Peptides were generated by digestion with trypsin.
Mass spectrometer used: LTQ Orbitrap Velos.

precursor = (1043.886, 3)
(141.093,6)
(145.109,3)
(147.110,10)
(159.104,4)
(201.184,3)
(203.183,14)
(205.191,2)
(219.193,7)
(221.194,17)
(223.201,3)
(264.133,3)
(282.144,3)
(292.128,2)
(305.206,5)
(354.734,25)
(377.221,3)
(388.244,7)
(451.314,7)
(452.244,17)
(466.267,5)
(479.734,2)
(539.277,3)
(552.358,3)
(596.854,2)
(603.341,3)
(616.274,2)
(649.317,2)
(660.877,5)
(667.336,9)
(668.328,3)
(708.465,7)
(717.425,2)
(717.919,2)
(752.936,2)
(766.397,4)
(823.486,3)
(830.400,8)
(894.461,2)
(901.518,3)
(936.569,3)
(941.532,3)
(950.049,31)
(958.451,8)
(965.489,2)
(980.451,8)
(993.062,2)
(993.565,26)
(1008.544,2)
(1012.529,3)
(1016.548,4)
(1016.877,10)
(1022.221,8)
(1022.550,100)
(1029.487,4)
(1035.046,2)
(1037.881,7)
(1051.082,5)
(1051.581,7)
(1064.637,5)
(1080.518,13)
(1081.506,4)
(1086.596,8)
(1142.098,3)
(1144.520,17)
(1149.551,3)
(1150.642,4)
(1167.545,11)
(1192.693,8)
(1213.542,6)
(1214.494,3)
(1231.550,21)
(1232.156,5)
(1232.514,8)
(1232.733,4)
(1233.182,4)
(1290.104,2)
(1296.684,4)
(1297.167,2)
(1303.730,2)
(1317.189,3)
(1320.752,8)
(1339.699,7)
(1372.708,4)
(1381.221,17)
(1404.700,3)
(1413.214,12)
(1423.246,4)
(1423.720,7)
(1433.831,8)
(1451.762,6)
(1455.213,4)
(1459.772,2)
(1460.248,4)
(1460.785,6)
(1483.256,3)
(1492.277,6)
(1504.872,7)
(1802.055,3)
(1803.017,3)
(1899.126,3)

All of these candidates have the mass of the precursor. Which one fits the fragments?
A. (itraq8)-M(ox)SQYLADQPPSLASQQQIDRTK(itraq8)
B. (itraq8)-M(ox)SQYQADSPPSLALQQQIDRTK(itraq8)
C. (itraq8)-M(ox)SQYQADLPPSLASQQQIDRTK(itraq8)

Candidate B.

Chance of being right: 0.99
Labelled peaks: [(264.133, "internal QY-CO"), (282.144, "internal SPP"), (292.128, "internal QY"), (354.734, "y3²⁺"), (451.314, "y1"), (452.244, "b1"), (466.267, "internal PPSLA"), (539.277, "b2"), (552.358, "y2"), (596.854, "y7²⁺"), (603.341, "b3-CH4SO"), (649.317, "b3-H2O"), (660.877, "y8²⁺"), (667.336, "b3"), (708.465, "y3"), (717.425, "y9²⁺"), (752.936, "y10²⁺"), (766.397, "b4-CH4SO"), (823.486, "y4"), (830.400, "b4"), (894.461, "b5-CH4SO"), (901.518, "y13²⁺"), (936.569, "y5"), (941.532, "y14-NH3²⁺"), (950.049, "y14²⁺"), (958.451, "b5"), (965.489, "b6-CH4SO"), (993.565, "y15²⁺"), (1022.550, "prec-CH4SO³⁺"), (1029.487, "b6"), (1037.881, "prec-H2O³⁺"), (1051.082, "y16²⁺"), (1051.581, "y16²⁺ 13C"), (1064.637, "y6"), (1080.518, "b7-CH4SO"), (1086.596, "y17²⁺"), (1142.098, "y18-NH3²⁺"), (1144.520, "b7"), (1150.642, "y18²⁺"), (1192.693, "y7"), (1213.542, "b8-H2O"), (1231.550, "b8"), (1232.156, "y19²⁺"), (1303.730, "y8-NH3"), (1320.752, "y8"), (1339.699, "y21²⁺"), (1433.831, "y9"), (1504.872, "y10"), (1802.055, "y13")]